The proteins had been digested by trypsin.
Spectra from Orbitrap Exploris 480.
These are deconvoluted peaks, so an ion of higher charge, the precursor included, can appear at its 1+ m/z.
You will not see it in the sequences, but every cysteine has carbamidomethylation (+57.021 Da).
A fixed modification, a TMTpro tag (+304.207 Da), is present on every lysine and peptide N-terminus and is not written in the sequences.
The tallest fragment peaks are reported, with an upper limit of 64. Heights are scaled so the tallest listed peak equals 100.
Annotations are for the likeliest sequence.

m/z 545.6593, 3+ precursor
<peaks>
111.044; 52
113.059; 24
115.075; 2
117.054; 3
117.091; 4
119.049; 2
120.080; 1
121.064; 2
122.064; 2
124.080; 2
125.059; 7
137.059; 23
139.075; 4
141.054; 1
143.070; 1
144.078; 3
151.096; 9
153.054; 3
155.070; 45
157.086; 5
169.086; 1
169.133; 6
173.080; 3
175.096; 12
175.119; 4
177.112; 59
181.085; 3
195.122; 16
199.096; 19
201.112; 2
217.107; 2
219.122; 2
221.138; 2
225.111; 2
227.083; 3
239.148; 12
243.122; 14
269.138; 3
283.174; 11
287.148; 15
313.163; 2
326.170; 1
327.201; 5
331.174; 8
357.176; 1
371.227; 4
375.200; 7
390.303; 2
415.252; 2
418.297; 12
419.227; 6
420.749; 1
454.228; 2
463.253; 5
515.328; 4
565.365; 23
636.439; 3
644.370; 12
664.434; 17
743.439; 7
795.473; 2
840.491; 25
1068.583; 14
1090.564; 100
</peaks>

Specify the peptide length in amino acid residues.
It contains 11 residues.

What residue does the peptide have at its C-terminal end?
R (arginine).

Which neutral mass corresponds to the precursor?
It comes to 1633.956 Da, via (m/z − 1.00728) × 3.

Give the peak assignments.
m/z 840.491: y7
m/z 565.365: b2
m/z 664.434: b3
m/z 418.297: b1
m/z 644.370: y5
m/z 743.439: y6
m/z 175.119: y1
m/z 515.328: y4
m/z 636.439: a3
m/z 795.473: b4
m/z 390.303: a1
m/z 420.749: y7 2+
m/z 120.080: immonium F

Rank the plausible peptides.
- IFVMPVEQVIR: near certain

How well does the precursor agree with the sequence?
m/z calculated: 545.6590. Resulting error: +0.6 ppm.

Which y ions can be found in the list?
y1, y4, y5, y6 and y7.